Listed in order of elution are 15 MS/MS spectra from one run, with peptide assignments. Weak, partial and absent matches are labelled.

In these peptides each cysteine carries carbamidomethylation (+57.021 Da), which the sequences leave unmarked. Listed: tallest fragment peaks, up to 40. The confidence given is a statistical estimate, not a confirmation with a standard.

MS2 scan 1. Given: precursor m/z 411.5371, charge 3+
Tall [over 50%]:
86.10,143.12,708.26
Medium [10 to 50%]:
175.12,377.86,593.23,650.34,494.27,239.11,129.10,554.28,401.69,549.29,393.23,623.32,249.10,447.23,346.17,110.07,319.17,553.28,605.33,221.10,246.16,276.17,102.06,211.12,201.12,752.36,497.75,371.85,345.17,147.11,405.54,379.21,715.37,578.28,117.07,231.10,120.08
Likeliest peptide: THNKEETFAR - high, 90%
Monoisotopic mass: 1231.5945 Da; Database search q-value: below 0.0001
What each peak is: {"y1": 175.12, "y2": 246.16, "y3": 393.23, "y4": 494.27, "y5": 623.32, "y6": 752.36, "y8(2+)": 497.75, "y9(3+)": 377.86, "b2": 239.11, "b2-18": 221.10, "a2": 211.12, "parent-18(3+)": 405.54, "imm. E": 102.06, "imm. H": 110.07, "imm. F": 120.08}

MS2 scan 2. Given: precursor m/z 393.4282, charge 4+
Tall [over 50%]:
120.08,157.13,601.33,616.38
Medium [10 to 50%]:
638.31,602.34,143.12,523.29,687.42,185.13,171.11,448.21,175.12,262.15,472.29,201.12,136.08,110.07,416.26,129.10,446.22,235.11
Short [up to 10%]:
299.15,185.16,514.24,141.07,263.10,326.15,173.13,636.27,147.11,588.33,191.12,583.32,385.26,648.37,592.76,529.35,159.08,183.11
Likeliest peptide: ADLSSSDPFHHDSR - very high, 99%
Monoisotopic mass: 1569.6808 Da; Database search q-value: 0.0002
What each peak is: {"y1": 175.12, "y2": 262.15, "y4": 514.24, "y5(2+)": 326.15, "y7(2+)": 448.21, "y7(3+)": 299.15, "y10(2+)": 592.76, "y11(2+)": 636.27, "a2": 159.08, "imm. H": 110.07, "imm. F": 120.08}

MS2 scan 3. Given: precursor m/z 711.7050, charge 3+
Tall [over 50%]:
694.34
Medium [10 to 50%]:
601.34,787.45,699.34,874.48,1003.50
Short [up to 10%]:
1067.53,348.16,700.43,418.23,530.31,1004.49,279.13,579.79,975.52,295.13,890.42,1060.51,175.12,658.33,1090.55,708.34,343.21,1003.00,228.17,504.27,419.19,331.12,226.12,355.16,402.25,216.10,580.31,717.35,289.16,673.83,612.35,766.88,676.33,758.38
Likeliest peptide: KPGKPM(+15.99)LSSTDTSSVAQLNR - very high, 99%
Monoisotopic mass: 2132.0896 Da; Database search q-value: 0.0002
What each peak is: {"y1": 175.12, "y2": 289.16, "y3": 402.25, "y4": 530.31, "y5": 601.34, "y7": 787.45, "y8": 874.48, "y9": 975.52, "y10": 1090.55, "y19(2+)": 1003.00, "b11(2+)": 579.79, "b13(2+)": 673.83, "b14(2+)": 717.35, "b15(2+)": 766.88, "b14-18(2+)": 708.34, "b15-17(2+)": 758.38, "y19(2+) M+1": 1003.50}

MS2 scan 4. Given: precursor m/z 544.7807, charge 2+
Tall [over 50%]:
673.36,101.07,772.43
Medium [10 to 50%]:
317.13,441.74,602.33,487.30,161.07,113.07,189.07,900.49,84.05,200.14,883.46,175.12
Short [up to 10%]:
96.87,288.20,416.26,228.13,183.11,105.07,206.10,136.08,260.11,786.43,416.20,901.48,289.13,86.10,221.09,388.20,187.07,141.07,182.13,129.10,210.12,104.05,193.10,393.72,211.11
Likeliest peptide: GMQVADAQLR - very high, 99%
Monoisotopic mass: 1087.5444 Da; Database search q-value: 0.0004
What each peak is: {"y1": 175.12, "y2": 288.20, "y3": 416.26, "y4": 487.30, "y5": 602.33, "y6": 673.36, "y7": 772.43, "y8": 900.49, "b2": 189.07, "b3": 317.13, "b4": 416.20, "y8-17": 883.46, "y8-18(2+)": 441.74, "a2": 161.07, "a3": 289.13, "a4": 388.20, "internal-AD": 187.07, "internal-QV-28": 200.14, "internal-QV": 228.13, "internal-MQ": 260.11, "imm. Q-17": 84.05, "imm. L/I": 86.10, "imm. Q": 101.07, "imm. M": 104.05}

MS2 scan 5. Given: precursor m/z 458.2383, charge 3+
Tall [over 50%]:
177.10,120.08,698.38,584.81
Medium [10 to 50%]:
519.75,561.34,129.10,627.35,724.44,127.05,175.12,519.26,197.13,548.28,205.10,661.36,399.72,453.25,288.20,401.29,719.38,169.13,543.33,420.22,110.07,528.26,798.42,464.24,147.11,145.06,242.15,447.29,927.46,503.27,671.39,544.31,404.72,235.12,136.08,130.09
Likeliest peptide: GFLQEHLQASSR - very high, 99%
Monoisotopic mass: 1371.6895 Da; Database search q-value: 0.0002
What each peak is: {"y1": 175.12, "y4": 420.22, "y5": 548.28, "y6": 661.36, "y7": 798.42, "y7(2+)": 399.72, "y8": 927.46, "y8(2+)": 464.24, "y9(2+)": 528.26, "y10(2+)": 584.81, "b2": 205.10, "y9-18(2+)": 519.26, "y9-17(2+)": 519.75, "a2": 177.10, "internal-LQ": 242.15, "imm. H": 110.07, "imm. F": 120.08}

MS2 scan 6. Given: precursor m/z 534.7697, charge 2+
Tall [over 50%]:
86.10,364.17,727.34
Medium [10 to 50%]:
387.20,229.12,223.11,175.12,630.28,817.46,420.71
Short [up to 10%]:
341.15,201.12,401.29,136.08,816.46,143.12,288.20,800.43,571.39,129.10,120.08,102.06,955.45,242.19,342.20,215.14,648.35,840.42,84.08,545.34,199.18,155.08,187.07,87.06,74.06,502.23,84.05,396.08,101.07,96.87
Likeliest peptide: IDLPGADPDR - very high, 99%
Monoisotopic mass: 1067.5247 Da; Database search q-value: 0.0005
What each peak is: {"y1": 175.12, "y3": 387.20, "y4": 502.23, "y6": 630.28, "y7": 727.34, "y7(2+)": 364.17, "y8": 840.42, "y8(2+)": 420.71, "y9": 955.45, "b2": 229.12, "b3": 342.20, "a2": 201.12, "internal-PG": 155.08, "internal-AD": 187.07, "internal-PGAD": 341.15, "imm. L/I": 86.10}

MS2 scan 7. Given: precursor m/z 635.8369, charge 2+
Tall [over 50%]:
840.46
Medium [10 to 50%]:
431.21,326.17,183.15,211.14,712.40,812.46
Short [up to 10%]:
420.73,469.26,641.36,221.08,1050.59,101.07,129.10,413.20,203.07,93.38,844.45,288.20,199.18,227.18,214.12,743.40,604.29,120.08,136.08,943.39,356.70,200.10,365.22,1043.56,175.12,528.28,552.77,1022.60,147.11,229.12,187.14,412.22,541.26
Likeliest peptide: LREELAQPLDS - very high, 99%
Monoisotopic mass: 1269.6565 Da; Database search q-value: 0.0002
What each peak is: {"y2": 221.08, "y4": 431.21, "b4": 528.28, "b5": 641.36, "b6": 712.40, "b6(2+)": 356.70, "b7": 840.46, "b7(2+)": 420.73, "b8(2+)": 469.26, "b9": 1050.59, "y2-18": 203.07, "y4-18": 413.20, "y5-18": 541.26, "b7-17(2+)": 412.22, "a7": 812.46, "a9": 1022.60, "internal-PL-28": 183.15, "internal-AQ": 200.10, "internal-PL": 211.14, "internal-LD": 229.12, "internal-PLD": 326.17, "imm. Q": 101.07}

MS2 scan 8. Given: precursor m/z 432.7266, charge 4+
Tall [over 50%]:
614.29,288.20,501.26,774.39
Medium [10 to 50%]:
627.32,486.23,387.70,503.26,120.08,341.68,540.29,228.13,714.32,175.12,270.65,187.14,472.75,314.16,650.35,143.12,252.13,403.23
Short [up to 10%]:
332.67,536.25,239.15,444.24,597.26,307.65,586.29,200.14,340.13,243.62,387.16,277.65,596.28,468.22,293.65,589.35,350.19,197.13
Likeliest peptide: VRDDQLGGIFSHDIR - very high, 99%
Monoisotopic mass: 1726.8751 Da; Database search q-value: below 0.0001
What each peak is: {"y1": 175.12, "y2": 288.20, "y3": 403.23, "y4": 540.29, "y4(2+)": 270.65, "y5": 627.32, "y5(2+)": 314.16, "y6": 774.39, "y6(2+)": 387.70, "y7(2+)": 444.24, "y8(2+)": 472.75, "y9(2+)": 501.26, "b4": 486.23, "b4(2+)": 243.62, "b5": 614.29, "b5(2+)": 307.65, "b2-17": 239.15, "b2-17(2+)": 120.08, "b4-18": 468.22, "b5-18": 596.28, "b5-17": 597.26, "b11-17(2+)": 586.29, "internal-LGG": 228.13, "internal-SHD": 340.13, "internal-RDD": 387.16}

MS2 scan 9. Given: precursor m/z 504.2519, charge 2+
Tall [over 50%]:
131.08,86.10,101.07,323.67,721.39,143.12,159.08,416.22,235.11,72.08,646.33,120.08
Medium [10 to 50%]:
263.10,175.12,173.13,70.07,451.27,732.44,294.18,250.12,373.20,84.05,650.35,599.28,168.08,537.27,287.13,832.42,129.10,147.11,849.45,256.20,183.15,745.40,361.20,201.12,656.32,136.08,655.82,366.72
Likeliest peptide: SLAM(+15.99)LDWR - high, 90%
Monoisotopic mass: 1006.4906 Da; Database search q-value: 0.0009
What each peak is: {"y1": 175.12, "y2": 361.20, "b2": 201.12, "a2": 173.13, "imm. L/I": 86.10}

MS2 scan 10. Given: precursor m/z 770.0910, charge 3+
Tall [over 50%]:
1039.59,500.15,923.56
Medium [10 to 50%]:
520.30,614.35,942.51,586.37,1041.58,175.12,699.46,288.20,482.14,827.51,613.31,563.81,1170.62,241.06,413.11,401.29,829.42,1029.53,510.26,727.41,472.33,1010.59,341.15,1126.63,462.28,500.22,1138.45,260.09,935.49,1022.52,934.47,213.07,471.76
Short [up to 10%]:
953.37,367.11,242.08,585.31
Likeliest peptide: ALFRDPELVEQSPVLPQLEK - high, 90%
Monoisotopic mass: 2307.2474 Da; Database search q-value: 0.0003
What each peak is: {"y5": 614.35, "y8": 923.56, "y8(2+)": 462.28, "y9": 1010.59, "b7": 829.42, "b8": 942.51, "b8(2+)": 471.76, "b9": 1041.58, "b10": 1170.62, "b5-18": 585.31}

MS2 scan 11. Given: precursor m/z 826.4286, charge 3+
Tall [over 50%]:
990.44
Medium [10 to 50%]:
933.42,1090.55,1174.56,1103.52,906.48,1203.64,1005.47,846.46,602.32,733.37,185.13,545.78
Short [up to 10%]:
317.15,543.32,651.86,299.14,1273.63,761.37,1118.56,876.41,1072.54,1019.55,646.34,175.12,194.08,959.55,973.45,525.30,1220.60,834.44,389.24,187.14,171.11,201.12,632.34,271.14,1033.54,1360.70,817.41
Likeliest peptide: KAMLEDM(+15.99)AVLTNGQLITEDAGLK - low, 55%; alternatively KAM(+15.99)LEDMAVLTNGQLITEDAGLK - very low, 35%
Too few site-determining ions to place the modification firmly.
What each peak is, assuming the first: {"y6": 632.34, "y7": 733.37, "y8": 846.46, "y9": 959.55, "b9": 1005.47, "b10": 1118.56}
Further peaks fit a co-eluting peptide: ALTTGVQYAQGLVALGGDDEQLEK/3 at m/z 826.09, with b2 185.13, y3 389.24, b6 543.32, y5 646.34, y6 761.37, b8 834.44, y8 933.42, y9 990.44, b10 1033.54, b11 1090.55, y10 1103.52, y11 1174.56, b12 1203.64, y12 1273.63

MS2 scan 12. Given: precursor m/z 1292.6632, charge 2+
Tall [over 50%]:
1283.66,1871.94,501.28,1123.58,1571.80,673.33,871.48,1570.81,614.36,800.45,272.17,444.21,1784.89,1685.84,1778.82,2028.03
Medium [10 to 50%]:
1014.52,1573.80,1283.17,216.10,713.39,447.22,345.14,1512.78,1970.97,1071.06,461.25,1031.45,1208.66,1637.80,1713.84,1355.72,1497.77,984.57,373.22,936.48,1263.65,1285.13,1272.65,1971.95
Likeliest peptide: NTEVLGVSVDSQFSHLAWIQTPR - very high, 99%
Monoisotopic mass: 2583.3082 Da; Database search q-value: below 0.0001
What each peak is: {"y2": 272.17, "y3": 373.22, "y4": 501.28, "y5": 614.36, "y6": 800.45, "y7": 871.48, "y8": 984.57, "y10": 1208.66, "y11": 1355.72, "y13": 1570.81, "y14": 1685.84, "y16": 1871.94, "y16(2+)": 936.48, "y18": 2028.03, "y19(2+)": 1071.06, "b2": 216.10, "b3": 345.14, "b4": 444.21, "b7": 713.39, "b10": 1014.52, "b16": 1713.84, "b17": 1784.89, "b18": 1970.97, "parent-18(2+)": 1283.66, "y13 M+1": 1571.80}

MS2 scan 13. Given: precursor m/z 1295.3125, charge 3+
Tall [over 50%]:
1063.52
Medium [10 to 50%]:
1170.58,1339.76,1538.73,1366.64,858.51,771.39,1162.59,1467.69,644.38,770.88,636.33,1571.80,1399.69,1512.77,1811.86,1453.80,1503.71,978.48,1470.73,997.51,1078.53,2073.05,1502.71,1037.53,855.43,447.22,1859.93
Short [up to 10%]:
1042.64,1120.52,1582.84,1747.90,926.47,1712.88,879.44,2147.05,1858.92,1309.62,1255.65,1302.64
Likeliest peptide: HLSLAEGFAASDTVLSSSSLVSSVATGM(+15.99)VPSGWSATTTR - high, 90%
Monoisotopic mass: 3882.8946 Da; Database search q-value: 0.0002
What each peak is: {"y6": 636.33, "y8": 879.44, "y10": 1063.52, "y11": 1162.59, "y12": 1309.62, "y13": 1366.64, "y14": 1467.69, "y15": 1538.73, "y18": 1811.86, "b8": 855.43, "b9": 926.47, "b10": 997.51, "b14": 1399.69, "b15": 1512.77, "b21": 2073.05, "y13-64": 1302.64, "b20-18(2+)": 978.48}

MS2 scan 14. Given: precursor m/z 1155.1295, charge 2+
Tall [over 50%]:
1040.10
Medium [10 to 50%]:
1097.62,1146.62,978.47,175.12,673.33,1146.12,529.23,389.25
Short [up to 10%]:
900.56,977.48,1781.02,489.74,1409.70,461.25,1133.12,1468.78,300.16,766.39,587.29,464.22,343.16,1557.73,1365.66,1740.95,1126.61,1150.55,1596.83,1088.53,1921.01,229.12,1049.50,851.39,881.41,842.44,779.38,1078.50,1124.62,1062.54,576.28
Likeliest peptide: DDAARPQIAQLTELGLVELTR - high, 90%
Monoisotopic mass: 2308.2387 Da; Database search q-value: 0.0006
What each peak is: {"y3": 389.25, "y8": 900.56, "y16": 1781.02, "y19(2+)": 1040.10, "y20(2+)": 1097.62, "b5": 529.23, "b13": 1409.70, "b18": 1921.01, "b10-17": 1049.50, "parent-18(2+)": 1146.12, "parent-17(2+)": 1146.62}

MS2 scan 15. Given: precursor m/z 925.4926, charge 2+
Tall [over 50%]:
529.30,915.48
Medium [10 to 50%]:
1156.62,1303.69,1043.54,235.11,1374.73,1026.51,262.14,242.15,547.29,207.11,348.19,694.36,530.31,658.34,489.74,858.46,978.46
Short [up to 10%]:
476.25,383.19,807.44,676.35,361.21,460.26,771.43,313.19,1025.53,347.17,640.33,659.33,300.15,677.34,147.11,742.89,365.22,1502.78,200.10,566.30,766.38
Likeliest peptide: SFLQAFIQGSLEPAVDK - very high, 99%
Monoisotopic mass: 1848.9622 Da; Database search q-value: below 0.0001
What each peak is: {"y1": 147.11, "y2": 262.14, "y3": 361.21, "y5": 529.30, "y6": 658.34, "y7": 771.43, "y8": 858.46, "y9": 915.48, "y10": 1043.54, "y11": 1156.62, "y12": 1303.69, "y13": 1374.73, "y14": 1502.78, "b2": 235.11, "b3": 348.19, "b4": 476.25, "b5": 547.29, "b6": 694.36, "b7": 807.44, "y6-18": 640.33, "y10-18": 1025.53, "y10-17": 1026.51, "y14-18(2+)": 742.89, "b6-18": 676.35, "a2": 207.11, "internal-QA": 200.10, "internal-LQ": 242.15, "internal-LQA": 313.19, "internal-QAF": 347.17, "internal-PAVD": 383.19, "internal-FLQA": 460.26}

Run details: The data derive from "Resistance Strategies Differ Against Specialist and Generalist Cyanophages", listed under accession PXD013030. The protein sample was treated with trypsin for digestion. How were the spectra acquired? On Q Exactive, using HCD.